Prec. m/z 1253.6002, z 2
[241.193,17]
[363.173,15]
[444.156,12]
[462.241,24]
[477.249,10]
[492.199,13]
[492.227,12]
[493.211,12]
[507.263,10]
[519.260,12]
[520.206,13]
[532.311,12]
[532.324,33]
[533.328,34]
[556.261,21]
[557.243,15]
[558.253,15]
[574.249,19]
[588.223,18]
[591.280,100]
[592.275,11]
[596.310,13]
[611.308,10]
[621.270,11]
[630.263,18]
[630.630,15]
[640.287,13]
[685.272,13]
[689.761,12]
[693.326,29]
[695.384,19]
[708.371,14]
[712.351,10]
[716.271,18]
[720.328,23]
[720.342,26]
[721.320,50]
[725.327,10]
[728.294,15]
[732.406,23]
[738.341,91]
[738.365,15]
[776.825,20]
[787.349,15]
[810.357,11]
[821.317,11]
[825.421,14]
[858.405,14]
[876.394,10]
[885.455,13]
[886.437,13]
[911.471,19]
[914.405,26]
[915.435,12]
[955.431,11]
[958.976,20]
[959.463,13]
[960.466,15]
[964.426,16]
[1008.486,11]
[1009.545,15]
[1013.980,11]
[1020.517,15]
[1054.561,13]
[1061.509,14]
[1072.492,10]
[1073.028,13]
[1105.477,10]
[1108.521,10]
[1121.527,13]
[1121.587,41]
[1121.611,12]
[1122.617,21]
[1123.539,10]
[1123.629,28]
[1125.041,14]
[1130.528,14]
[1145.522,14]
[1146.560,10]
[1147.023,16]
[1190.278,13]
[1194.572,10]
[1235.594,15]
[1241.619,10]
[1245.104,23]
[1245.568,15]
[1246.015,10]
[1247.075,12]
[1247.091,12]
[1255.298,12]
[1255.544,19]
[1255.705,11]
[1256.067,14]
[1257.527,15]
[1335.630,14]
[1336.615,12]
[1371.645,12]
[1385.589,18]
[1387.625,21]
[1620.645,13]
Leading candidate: NTFEVFPM(ox)TSSGAPISEYPFIR
Conf.: 0.90
Runners-up: none
PTMs: oxidation on M8
Formula: C115H168N26O35S
Calculated monoisotopic mass: 2505.1886 Da
Error: -1.1 ppm
Intensity explained: 31%
Protein match: Disco-interacting protein 2 homolog C (DIP2C, Q9Y2E4)
Protein's organism: Homo sapiens
Interpreted peaks: 363.173 b3 | 492.199 b4 | 493.211 FPM(ox)T internal | 520.206 PM(ox)TSS internal | 532.324 y4 | 574.249 b5-NH3 | 591.280 b5 | 695.384 y5 | 712.351 y13(2+) | 720.342 b6-H2O | 721.320 b6-NH3 | 738.341 b6 | 911.471 y7 | 964.426 b8-H2O | 1121.587 y9 | 1245.104 precursor-NH3(2+) | 1257.527 b11 | 1385.589 b13

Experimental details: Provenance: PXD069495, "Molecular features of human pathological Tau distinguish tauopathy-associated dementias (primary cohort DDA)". Sample: Homo sapiens. Recorded for this sample: material: cerebral cortex; clinical group: chronic traumatic encephalopathy; extract: sarkosyl-insoluble fraction. The digesting enzyme was trypsin. The instrument used was timsTOF Pro.